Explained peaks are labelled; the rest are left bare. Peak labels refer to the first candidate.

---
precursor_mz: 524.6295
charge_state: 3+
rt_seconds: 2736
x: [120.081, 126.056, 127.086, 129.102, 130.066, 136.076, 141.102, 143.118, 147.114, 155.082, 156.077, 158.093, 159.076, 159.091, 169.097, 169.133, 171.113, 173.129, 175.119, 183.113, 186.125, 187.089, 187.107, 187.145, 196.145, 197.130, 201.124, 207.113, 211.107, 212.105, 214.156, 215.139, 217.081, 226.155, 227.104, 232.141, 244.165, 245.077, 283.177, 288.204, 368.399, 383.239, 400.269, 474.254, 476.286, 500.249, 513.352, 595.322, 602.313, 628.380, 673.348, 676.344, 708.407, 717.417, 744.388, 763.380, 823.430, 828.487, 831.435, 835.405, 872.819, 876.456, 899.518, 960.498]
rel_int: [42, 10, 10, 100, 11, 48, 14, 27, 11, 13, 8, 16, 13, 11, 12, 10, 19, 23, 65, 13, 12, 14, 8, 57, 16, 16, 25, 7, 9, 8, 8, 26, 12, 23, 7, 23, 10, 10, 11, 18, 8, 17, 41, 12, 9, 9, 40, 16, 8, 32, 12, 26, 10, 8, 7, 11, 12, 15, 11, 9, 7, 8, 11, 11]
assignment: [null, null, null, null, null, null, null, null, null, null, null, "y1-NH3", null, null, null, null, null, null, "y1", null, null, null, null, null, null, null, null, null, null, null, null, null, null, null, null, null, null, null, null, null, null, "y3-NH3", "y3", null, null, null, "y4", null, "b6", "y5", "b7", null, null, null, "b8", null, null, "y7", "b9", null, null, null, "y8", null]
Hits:
1. KLDASSAASLDIPKR - firm
Formula: C67H118N20O23
Calculated monoisotopic mass: 1570.8679 Da
Mass error: -0.8 ppm
Bond coverage: 8 of 14
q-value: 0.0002
Source protein: Transaldolase (NFIA_078100, A1DER3)
Location: 263-277
Measured neutral mass: 1570.867 Da
Order not fixed by the main ion series: K1-S6, P13-K14

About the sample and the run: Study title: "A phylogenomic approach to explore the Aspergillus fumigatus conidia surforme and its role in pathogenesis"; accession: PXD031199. Experimental condition: material: conidial surface peptides (trypsin shaving); medium: potato dextrose agar. The protein sample was treated with trypsin for digestion. Measurements were performed with Q Exactive HF as the instrument.